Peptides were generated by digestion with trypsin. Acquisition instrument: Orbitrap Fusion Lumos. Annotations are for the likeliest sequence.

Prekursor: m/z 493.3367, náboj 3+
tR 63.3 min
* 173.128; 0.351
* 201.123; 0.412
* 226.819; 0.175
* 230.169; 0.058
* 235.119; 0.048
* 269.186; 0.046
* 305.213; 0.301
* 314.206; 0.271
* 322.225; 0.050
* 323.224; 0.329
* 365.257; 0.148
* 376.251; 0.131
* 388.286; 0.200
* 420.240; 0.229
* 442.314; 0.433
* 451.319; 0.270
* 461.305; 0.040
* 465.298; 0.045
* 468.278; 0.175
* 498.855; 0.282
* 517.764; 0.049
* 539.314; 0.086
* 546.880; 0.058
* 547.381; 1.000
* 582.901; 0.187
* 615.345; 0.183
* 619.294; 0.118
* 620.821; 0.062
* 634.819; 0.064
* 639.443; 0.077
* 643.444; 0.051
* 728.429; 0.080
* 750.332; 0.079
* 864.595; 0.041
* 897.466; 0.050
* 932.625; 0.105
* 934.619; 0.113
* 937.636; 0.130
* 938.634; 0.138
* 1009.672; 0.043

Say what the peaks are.
y(1) = 451.319; y(2) 2+ = 442.314; y(3) 2+ = 498.855; y(4) 2+ = 547.381; y(5) 2+ = 582.901; y(6) 2+ = 639.443; b(2) = 201.123; b(3) = 314.206; b(7)-H2O = 1009.672; a(2) = 173.128; int. PLK[+304.2071] = 643.444; intact tag = 305.213

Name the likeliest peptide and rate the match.
SLLAPLK[+304.2071]K[+304.2071] [confident, 99%]

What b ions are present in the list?
b2 and b3.

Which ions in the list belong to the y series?
y1, y2, y3, y4, y5 and y6.